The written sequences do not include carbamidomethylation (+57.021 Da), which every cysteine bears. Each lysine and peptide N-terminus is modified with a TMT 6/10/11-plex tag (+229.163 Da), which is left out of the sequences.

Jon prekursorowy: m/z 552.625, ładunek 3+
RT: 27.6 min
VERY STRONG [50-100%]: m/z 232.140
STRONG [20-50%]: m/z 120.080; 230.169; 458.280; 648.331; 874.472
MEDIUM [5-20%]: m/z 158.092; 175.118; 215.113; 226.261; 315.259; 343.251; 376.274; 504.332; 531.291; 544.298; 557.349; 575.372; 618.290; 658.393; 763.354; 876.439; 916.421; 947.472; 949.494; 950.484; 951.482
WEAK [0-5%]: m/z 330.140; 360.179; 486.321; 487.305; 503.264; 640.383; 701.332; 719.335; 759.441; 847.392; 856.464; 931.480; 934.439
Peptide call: ESGDTQSFAQK
ID confidence: almost certain, 99%
Modifications: only the fixed ones
Formula: C65[13C]8H116N16[15N]2O25
Theoretical neutral mass: 1654.8568 Da
Share of listed intensity explained: 25%
Bond coverage: 8 of 10
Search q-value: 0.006
From protein: Golgin subfamily A member 4 (GOLGA4, Q13439)
Position in protein: 54-64
Organism: Homo sapiens
Precursor neutral mass: 1654.853 Da
Stretches of unproven order: E1-G3
Marked peaks: 120.080 = F immonium, 230.169 = cleaved tag, 376.274 = y1, 486.321 = y2-H2O, 487.305 = y2-NH3, 503.264 = b3, 504.332 = y2, 575.372 = y3, 618.290 = b4, 701.332 = b5-H2O, 719.335 = b5, 847.392 = b6, 916.421 = b7-H2O, 934.439 = b7

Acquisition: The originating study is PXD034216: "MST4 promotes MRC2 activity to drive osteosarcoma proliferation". Species: Homo sapiens. Proteins were cut into peptides with trypsin. Recorded with HCD fragmentation (instrument: Orbitrap Fusion).